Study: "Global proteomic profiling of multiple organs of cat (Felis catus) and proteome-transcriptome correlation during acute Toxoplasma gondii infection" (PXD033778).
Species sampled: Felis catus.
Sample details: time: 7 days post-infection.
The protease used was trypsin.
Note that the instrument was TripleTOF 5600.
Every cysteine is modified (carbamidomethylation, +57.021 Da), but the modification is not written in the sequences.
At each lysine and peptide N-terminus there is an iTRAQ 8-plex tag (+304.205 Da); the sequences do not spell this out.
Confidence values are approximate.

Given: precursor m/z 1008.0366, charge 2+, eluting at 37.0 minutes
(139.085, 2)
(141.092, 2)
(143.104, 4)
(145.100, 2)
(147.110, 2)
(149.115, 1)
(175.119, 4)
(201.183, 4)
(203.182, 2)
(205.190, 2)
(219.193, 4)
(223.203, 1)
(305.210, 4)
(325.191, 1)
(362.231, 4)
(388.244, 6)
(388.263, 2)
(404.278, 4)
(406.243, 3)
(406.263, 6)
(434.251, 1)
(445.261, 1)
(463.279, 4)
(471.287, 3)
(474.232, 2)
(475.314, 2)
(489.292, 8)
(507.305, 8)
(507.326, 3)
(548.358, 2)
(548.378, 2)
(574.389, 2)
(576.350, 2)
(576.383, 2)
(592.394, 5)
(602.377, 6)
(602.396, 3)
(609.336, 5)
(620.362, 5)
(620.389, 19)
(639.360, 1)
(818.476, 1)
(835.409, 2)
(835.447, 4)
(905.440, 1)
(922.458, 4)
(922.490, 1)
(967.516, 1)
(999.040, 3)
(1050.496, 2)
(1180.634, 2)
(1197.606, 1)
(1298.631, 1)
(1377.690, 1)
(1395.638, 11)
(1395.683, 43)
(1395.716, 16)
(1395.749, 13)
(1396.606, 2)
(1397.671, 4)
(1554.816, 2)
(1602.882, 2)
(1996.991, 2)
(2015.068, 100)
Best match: TTLPTFQSPEFSVTR
P(correct): 99%
Alternative assignments: none close
Modified residues: only the fixed ones; Chemical formula: C84[13C]7H143N22[15N]O28; Mass error: -4.5 ppm; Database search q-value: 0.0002; Protein match: Sorting nexin 5 (SNX5, A0ABI7VXB1); Neutral mass: 2014.059 Da
Peak identities:
ion	m/z
prec+	2015.068
y12+	1395.683
b3+	620.389
b2+	507.305
b2-H2O+	489.292
b3-H2O+	602.377
b1+	406.263
y5+	609.336
a3+	592.394
y1+	175.119
y7+	835.447
whole tag	305.210
y8+	922.458
prec-H2O++	999.040
internal PTFQ	474.232
b8+	1180.634
y9+	1050.496
y11+	1298.631
y10+	1197.606
y8-NH3+	905.440
y12-H2O+	1377.690
b5+	818.476